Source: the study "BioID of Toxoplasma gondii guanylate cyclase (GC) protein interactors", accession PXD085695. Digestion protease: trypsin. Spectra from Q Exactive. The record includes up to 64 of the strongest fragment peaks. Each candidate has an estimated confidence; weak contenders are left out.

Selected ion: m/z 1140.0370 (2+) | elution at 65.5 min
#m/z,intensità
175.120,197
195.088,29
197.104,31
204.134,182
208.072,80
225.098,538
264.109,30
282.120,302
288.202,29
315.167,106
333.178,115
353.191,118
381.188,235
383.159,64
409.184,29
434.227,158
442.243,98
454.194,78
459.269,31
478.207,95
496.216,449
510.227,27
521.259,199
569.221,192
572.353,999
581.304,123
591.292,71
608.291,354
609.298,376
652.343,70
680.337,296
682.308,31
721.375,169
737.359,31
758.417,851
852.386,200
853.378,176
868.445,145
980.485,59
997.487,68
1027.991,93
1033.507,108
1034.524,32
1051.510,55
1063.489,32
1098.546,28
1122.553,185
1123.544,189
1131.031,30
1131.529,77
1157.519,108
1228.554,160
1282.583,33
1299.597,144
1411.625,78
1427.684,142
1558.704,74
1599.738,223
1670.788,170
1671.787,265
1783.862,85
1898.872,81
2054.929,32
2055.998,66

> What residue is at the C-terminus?
That is lysine (K).

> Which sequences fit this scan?
SHGVDIAGDKAAC(+57.02)EFLSSTEGK (prob. 0.99)

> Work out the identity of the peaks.
internal HG (195.09); a2 (197.10); y2 (204.13); b2 (225.10); b3-H2O (264.11); b3 (282.12); y3-H2O (315.17); y3 (333.18); a4 (353.19); b4 (381.19); internal HGVD (409.18); y4 (434.23); b5-H2O (478.21); b5 (496.22); y5 (521.26); a6 (581.30); b6-H2O (591.29); y6 (608.29); b6 (609.30); a7 (652.34); b7 (680.34); y7 (721.38); b8 (737.36); b9 (852.39); y8 (868.45); b10 (980.49); y9 (997.49); y20++ (1027.99); b11-H2O (1033.51); b11 (1051.51); b12 (1122.55); prec-H2O++ (1131.03); prec-NH3++ (1131.53); y10 (1157.52); y11 (1228.55); b13 (1282.58); y12 (1299.60); b14 (1411.63); y13 (1427.68); b15 (1558.70); y15 (1599.74); y16 (1670.79); b16 (1671.79); y17 (1783.86); y18 (1898.87)

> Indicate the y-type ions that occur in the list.
y2, y3, y4, y5, y6, y7, y8, y9, y10, y11, y12, y13, y15, y16, y17, y18 and y20.

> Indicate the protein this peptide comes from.
Acetyl-CoA carboxylase ACC1 (TGVEG_221320, B9QH60), residues 2548 to 2569 (not unique: other genes encoding it, 1).